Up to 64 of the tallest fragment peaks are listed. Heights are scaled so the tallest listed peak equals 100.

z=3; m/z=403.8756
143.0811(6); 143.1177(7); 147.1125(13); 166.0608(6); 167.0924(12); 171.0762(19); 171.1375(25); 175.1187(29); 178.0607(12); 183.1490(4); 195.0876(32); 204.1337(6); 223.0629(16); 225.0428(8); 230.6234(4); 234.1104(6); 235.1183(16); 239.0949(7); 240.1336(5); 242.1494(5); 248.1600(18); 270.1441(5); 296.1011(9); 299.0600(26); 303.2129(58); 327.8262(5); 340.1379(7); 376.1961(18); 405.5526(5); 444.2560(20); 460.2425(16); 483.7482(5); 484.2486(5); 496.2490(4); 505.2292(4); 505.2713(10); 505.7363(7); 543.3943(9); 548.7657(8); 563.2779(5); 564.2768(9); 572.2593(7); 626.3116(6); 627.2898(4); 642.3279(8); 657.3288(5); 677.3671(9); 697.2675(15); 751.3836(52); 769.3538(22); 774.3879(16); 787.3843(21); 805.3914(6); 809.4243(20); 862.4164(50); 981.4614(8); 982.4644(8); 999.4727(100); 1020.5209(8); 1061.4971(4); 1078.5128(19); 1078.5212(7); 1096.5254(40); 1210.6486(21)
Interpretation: LPHGYHSDKR
Confidence: firm
Other possibilities: none
Monoisotopic mass: 1208.6051 Da
Share of listed intensity explained: 38%
Bond coverage: 8 of 9
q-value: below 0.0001
Species: Homo sapiens
Residues whose order the peaks leave open: S7-D8
Ions assigned:
y1 175.1187
a2 183.1490
y2 303.2129
y4 505.2713
y9^2 548.7657
y5 642.3279
y6-18 787.3843
y6 805.3914
y7 862.4164
y8-18 981.4614
y8-18 13C 982.4644
y8 999.4727
y9-18 1078.5212
y9 1096.5254

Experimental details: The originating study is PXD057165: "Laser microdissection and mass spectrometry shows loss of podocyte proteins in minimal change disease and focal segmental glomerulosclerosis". The sample comes from Homo sapiens. Sample details: material: kidney glomeruli (laser-microdissected, FFPE biopsy); clinical group: membranous nephropathy. The enzyme used for digestion was trypsin. The data come from Q Exactive.